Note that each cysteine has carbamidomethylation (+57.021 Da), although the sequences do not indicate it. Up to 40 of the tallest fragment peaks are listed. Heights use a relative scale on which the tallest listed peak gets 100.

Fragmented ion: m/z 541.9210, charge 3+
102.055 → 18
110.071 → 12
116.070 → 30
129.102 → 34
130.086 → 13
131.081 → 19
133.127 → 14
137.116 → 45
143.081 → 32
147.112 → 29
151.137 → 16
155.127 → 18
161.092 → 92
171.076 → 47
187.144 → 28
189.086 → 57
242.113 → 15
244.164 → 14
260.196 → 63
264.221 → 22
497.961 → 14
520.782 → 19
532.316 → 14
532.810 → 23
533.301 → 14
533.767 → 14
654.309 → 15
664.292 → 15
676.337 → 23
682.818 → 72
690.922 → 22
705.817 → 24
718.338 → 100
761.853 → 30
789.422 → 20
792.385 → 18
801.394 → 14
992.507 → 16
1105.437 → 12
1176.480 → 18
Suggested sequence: TSAGGEESLKCEDLK, 99%
Formula: C65H110N18O28S
Calculated mass: 1622.7458 Da
Precursor mass error: -2.8 ppm
Explained intensity: 57%
Bond coverage: 9 of 14
From protein: TM2 domain-containing protein 1 (TM2D1, Q9BX74)
Position in protein: 38-52
Precursor neutral mass: 1622.741 Da
Stretches of unproven order: G5-E7, S8-L9, C11-D13
Labelled peaks: 147.112: y1 +K | 260.196: y2 +L | 664.292: y5 +CED | 792.385: y6 +K | 992.507: y8 +SL | 654.309: y11²⁺ +GEE | 682.818: y12²⁺ +G | 718.338: y13²⁺ +A | 761.853: y14²⁺ +S | 189.086: b2 +TS | 129.102: y1-H2O | 130.086: y1-NH3 | 171.076: b2-H2O | 242.113: b3-H2O | 161.092: a2 | 102.055: E immonium

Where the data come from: Sample origin: Homo sapiens. Sample conditions: extract: whole proteome; method: triplex SILAC (light/medium/heavy), basic reversed-phase fractionation, Q Exactive; silac mix: light lenalidomide 1 uM, medium lenalidomide 10 uM, heavy DMSO; fraction: 06. Method used for fragmentation: HCD.